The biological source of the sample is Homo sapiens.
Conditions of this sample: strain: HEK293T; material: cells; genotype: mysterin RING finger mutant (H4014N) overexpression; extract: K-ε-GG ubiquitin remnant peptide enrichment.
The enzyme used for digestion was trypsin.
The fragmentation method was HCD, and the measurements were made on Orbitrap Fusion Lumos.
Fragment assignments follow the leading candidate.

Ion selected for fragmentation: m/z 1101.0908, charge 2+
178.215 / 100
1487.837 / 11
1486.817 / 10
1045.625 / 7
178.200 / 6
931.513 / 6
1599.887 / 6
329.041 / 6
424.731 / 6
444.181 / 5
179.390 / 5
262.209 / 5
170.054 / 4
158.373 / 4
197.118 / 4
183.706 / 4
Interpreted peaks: y8 at 931.513, y12 at 1486.817, y13 at 1599.887
Peptide: SGGTEGLLAEK(+114.04)LEALITQTR (tentative)
Measured neutral mass: 2200.167 Da